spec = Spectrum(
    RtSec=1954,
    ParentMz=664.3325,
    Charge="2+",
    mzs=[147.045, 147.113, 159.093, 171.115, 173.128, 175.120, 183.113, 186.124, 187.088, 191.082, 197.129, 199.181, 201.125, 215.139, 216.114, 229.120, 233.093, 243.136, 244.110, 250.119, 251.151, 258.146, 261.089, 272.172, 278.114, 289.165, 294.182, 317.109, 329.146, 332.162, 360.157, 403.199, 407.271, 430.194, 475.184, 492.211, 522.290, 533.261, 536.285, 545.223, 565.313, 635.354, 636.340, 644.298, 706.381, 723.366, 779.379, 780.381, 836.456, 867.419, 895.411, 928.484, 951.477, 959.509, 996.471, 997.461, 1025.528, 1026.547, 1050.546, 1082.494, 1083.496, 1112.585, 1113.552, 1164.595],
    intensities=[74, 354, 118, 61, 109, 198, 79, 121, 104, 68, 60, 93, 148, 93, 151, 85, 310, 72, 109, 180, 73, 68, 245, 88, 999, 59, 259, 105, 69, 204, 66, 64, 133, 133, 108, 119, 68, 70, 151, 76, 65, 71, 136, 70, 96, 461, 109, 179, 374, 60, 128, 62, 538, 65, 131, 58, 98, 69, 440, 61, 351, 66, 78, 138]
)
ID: YNVDISNDLFK (almost certain)
Modifications: none | Error: +3.7 ppm | Share of listed intensity explained: 55% | Bond coverage: 10 of 10 | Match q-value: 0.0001 | Observed mass: 1326.650 Da
Marked peaks: {"147.113": "y1", "173.128": "IS-CO internal", "183.113": "IS-H2O internal", "201.125": "IS internal", "229.120": "DI internal", "250.119": "a2", "261.089": "b2-NH3", "278.114": "b2", "294.182": "y2", "317.109": "SND internal", "329.146": "NVD internal", "360.157": "b3-NH3", "407.271": "y3", "430.194": "DISN internal", "475.184": "b4-NH3", "492.211": "b4", "522.290": "y4", "636.340": "y5", "723.366": "y6", "836.456": "y7", "951.477": "y8", "1050.546": "y9", "1164.595": "y10"}

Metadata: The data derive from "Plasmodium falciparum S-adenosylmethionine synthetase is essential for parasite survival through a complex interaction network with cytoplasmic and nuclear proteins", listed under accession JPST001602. Sample details: organism: Plasmodium falciparum; strain: NF54; extract: streptavidin pull-down of biotinylated proteins; method: nanoLC-MS/MS Orbitrap Exploris 480 DDA positive mode. The protease here was trypsin. Method used for fragmentation: HCD.